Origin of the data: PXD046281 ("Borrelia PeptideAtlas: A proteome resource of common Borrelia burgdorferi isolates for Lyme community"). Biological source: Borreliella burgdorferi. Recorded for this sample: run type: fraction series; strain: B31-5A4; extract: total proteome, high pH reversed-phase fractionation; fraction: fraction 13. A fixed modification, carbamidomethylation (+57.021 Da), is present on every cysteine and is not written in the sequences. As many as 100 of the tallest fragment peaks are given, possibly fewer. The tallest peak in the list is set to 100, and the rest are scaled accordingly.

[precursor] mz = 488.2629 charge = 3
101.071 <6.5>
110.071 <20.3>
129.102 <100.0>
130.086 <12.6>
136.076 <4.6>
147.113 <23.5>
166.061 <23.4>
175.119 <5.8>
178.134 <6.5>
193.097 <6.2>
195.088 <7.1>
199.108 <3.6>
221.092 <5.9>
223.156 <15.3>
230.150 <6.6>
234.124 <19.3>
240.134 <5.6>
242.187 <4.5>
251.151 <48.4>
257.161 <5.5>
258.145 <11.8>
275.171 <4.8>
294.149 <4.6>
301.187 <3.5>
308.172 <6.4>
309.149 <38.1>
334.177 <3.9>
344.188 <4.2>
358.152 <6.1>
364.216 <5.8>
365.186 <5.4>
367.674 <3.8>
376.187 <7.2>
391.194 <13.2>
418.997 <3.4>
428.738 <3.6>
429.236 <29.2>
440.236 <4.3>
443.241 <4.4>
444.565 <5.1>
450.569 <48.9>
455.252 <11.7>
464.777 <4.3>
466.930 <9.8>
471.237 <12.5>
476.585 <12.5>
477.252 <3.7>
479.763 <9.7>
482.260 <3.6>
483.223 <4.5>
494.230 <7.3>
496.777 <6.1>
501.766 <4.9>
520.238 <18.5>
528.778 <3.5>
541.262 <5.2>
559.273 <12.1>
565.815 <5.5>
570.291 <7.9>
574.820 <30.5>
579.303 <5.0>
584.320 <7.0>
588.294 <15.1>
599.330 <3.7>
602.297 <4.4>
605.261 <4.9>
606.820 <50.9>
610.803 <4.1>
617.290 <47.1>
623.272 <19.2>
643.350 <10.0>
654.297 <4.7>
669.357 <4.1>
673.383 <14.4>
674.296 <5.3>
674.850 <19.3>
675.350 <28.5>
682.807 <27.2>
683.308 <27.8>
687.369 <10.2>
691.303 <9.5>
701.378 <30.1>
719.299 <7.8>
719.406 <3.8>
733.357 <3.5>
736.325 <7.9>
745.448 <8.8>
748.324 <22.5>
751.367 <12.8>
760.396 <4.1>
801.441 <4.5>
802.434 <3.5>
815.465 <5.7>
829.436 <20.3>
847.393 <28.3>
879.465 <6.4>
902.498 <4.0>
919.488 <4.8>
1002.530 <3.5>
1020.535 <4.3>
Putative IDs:
1) LHGYLKKEEAM(+15.99)K, probability 0.99
Bond coverage: 11 of 11
Observed mass: 1461.767 Da
Residues whose order the peaks leave open: none
Ions assigned: 147.113 = y(1); 294.149 = y(2); 365.186 = y(3); 494.230 = y(4); 623.272 = y(5); 751.367 = y(6); 376.187 = y(6) 2+; 879.465 = y(7); 440.236 = y(7) 2+; 496.777 = y(8) 2+; 606.820 = y(10) 2+; 675.350 = y(11) 2+; 450.569 = y(11) 3+; 251.151 = b(2); 308.172 = b(3); 471.237 = b(4); 584.320 = b(5); 129.102 = y(1)-H2O; 130.086 = y(1)-NH3; 230.150 = y(2)-CH4SO; 301.187 = y(3)-CH4SO; 559.273 = y(5)-CH4SO; 605.261 = y(5)-H2O; 687.369 = y(6)-CH4SO; 733.357 = y(6)-H2O; 344.188 = y(6)-CH4SO 2+; 367.674 = y(6)-NH3 2+; 815.465 = y(7)-CH4SO; 464.777 = y(8)-CH4SO 2+; 574.820 = y(10)-CH4SO 2+; 643.350 = y(11)-CH4SO 2+; 223.156 = a(2); 443.241 = a(4); 466.930 = precursor-CH4SO 3+; 482.260 = precursor-H2O 3+; 334.177 = internal GYL; 358.152 = internal HGY; 110.071 = Imm-H; 136.076 = Imm-Y